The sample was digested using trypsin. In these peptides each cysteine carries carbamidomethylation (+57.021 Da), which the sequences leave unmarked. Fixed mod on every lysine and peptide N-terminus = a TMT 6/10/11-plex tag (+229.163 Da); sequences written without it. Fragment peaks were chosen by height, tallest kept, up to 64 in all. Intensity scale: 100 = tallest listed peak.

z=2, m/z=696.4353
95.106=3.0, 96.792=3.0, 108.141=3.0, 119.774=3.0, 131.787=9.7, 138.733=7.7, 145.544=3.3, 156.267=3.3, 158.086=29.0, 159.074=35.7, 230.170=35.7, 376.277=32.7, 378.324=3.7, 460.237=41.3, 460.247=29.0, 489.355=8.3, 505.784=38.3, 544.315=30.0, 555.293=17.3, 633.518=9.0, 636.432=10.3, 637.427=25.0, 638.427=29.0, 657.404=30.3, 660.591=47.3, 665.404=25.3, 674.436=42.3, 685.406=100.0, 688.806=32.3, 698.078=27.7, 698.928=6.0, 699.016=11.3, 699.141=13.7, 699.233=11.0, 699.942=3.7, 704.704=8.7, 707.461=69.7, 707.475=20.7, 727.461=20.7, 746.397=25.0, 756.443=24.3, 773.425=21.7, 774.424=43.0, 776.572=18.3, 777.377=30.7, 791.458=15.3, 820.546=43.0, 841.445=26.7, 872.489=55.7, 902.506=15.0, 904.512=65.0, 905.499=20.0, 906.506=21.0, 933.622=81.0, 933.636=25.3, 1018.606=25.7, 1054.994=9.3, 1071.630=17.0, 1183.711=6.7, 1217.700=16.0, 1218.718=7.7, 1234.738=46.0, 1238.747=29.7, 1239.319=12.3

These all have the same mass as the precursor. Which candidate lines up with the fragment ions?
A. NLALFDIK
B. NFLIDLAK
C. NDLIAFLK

NDLIAFLK, option C. Compare the matched b and y ions: 2 for A, 1 for B and 8 for C.

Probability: 98%
Peak assignments: {"y1": 376.28, "y2": 489.36, "y3": 636.43, "y4": 707.46, "y5": 820.55, "y6": 933.64, "b4": 685.41, "b5": 756.44, "b3-17": 555.29, "tag ion": 230.17}